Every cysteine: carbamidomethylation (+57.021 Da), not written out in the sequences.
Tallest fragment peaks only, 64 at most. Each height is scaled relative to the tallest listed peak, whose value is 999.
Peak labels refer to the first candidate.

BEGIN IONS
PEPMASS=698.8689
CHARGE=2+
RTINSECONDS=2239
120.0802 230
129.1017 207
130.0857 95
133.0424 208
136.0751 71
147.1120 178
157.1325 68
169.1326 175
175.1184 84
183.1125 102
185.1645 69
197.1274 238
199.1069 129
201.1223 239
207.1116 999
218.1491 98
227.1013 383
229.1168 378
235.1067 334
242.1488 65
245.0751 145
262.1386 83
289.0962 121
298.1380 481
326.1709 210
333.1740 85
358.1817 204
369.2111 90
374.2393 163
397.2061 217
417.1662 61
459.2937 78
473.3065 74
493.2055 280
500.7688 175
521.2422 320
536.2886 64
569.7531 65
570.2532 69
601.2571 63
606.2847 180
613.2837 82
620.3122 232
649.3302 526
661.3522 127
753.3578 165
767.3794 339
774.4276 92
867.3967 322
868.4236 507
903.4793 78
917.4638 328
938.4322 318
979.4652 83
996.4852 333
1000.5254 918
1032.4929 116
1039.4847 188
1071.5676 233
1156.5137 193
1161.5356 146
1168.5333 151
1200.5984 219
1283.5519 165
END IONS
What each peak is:
147.1120: y1 +K
459.2937: y4 +ALQ
661.3522: y6 +SD
774.4276: y7 +I
903.4793: y8 +E
1000.5254: y9 +P
500.7688: y9^2
1071.5676: y10 +A
536.2886: y10^2
1200.5984: y11 +E
649.3302: y12^2 +P
197.1274: b2 +VP
326.1709: b3 +E
397.2061: b4 +A
938.4322: b9
129.1017: y1-18
130.0857: y1-17
169.1326: a2
369.2111: a4
298.1380: int(PEA)
613.2837: int(PEISDA)
Interpretation: VPEAPEISDALQK (99%)
PTMs: none | Molecular formula: C61H101N15O22 | Mass error: -0.9 ppm | Explained intensity: 36% | Cleavages seen: 9 of 12 | Protein match: Mucin-5AC (CELE_Y73E7A.8, Q95XL6) | Position in protein: 314-326 | Neutral mass: 1395.723 Da | Order not fixed by the main ion series: S8-D9, A10-Q12

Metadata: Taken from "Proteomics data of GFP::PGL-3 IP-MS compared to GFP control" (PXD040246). Source organism: Caenorhabditis elegans. Sample details: material: embryos; treatment: heat stress (26 °C); extract: GFP-Trap immunoprecipitation. Proteolysis was carried out with trypsin. MS instrument: Orbitrap Exploris 480 | fragmentation: HCD.